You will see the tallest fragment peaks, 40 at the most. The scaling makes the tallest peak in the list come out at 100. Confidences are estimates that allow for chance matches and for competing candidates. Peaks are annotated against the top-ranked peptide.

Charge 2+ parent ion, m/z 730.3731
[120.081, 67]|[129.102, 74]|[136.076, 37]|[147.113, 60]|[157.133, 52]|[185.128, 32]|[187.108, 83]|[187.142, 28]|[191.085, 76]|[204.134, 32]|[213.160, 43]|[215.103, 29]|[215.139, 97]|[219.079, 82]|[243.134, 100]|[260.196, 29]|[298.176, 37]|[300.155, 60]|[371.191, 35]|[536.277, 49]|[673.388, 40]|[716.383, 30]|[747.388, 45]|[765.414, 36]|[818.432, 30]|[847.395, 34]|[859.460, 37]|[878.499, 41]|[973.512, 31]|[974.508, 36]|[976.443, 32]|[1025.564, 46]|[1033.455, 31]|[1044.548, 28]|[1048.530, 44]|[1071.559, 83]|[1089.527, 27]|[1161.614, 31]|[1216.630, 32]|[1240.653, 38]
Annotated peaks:
147.113,y1
204.134,y2
673.388,y7
859.460,y8
973.512,y9
1044.548,y10
1216.630,y12
243.134,b2
129.102,y1-H2O
187.108,y2-NH3
215.139,a2
300.155,ALD internal
974.508,y9 iso1
Best hit: LEATANWGALDLGK picked at isotope +1 (confidence 80%)
Looks chimeric with: M[+15.9949]ASQFLNDLYLK, charge 2, m/z 729.87; its peaks: b2 219.079, y2 260.196, y6 765.414, y7 878.499, y8 1025.564, y10 1240.653

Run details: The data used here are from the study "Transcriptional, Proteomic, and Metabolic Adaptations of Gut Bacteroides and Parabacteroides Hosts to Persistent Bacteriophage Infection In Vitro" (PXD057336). Proteins were subjected to digestion with trypsin. Fragmentation: HCD; instrument: Orbitrap Exploris 480.